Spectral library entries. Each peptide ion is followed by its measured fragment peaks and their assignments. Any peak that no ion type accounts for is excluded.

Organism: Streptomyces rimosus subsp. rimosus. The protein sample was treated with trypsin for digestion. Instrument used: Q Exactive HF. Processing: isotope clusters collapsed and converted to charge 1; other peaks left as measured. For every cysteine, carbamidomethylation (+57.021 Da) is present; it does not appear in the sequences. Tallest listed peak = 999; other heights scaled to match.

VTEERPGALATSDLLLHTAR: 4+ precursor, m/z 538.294
173.13; 260 [a2]
175.12; 310 [y1]
183.11; 94 [b2-H2O]
201.12; 194 [b2]
242.64; 190 [y4^2]
347.20; 277 [y3]
484.26; 754 [y4]
597.35; 999 [y5]
710.43; 550 [y6]
823.52; 223 [y7]
938.55; 247 [y8]
1025.58; 249 [y9]
1126.62; 156 [y10]
Certainty: very high

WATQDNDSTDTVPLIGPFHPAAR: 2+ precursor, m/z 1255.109
175.12; 74 [y1]
258.12; 22 [b2]
359.17; 24 [b3]
414.25; 225 [y4]
551.31; 46 [y5]
795.43; 103 [y7]
831.32; 48 [b7]
852.45; 458 [y8]
965.53; 90 [y9]
1078.61; 25 [y10]
1126.54; 35 [y21^2]
1158.63; 24 [y11-NH3]
1175.67; 999 [y11]
1246.62; 36 [parent-NH3^2]
1274.74; 80 [y12]
1316.54; 42 [b12-H2O]
1334.55; 25 [b12]
1375.79; 121 [y13]
1490.82; 65 [y14]
1678.88; 58 [y16]
1793.89; 39 [y17]
1907.93; 25 [y18]
2022.97; 29 [y19]
2095.94; 22 [b19]
Certainty: very high

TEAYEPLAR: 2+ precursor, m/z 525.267
74.06; 162 [a1]
84.05; 117 [imm(E-H2O)]
86.10; 270 [imm(L/I)]
102.06; 288 [imm(E)]
136.08; 152 [imm(Y)]
175.12; 215 [y1]
203.10; 884 [a2]
213.09; 53 [b2-H2O]
231.10; 502 [b2]
284.12; 60 [b3-H2O]
302.14; 205 [b3]
439.27; 90 [y4-NH3]
456.29; 727 [y4]
585.33; 254 [y5]
748.40; 438 [y6]
819.44; 999 [y7]
Certainty: very high

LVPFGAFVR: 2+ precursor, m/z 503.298
70.07; 999 [imm(P)]
72.08; 373 [imm(V)]
86.10; 734 [imm(L/I)]
112.09; 39 [imm(R-NH3)]
120.08; 322 [imm(F)]
158.09; 58 [y1-NH3]
169.13; 42 [VP-CO internal]
175.12; 363 [y1]
185.17; 329 [a2]
197.13; 44 [VP internal]
213.16; 82 [b2]
217.13; 330 [PF-CO internal]
245.13; 84 [PF internal]
549.32; 518 [y5]
696.38; 477 [y6]
793.44; 703 [y7]
Certainty: very high

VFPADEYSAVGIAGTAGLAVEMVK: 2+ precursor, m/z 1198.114
169.10; 78 [PA internal]
219.15; 71 [a2]
284.13; 348 [PAD internal]
413.17; 366 [PADE internal]
431.19; 60 [FPAD internal]
506.27; 159 [y4]
576.23; 246 [PADEY internal]
605.33; 123 [y5]
663.26; 75 [PADEYS internal]
676.37; 220 [y6]
789.45; 67 [y7]
846.47; 332 [y8]
917.52; 117 [y9]
980.43; 76 [b9]
1075.58; 440 [y11]
1079.51; 83 [b10]
1146.62; 600 [y12]
1259.71; 131 [y13]
1316.73; 999 [y14]
1415.79; 309 [y15]
1486.83; 207 [y16]
1573.86; 318 [y17]
1736.93; 122 [y18]
Certainty: very high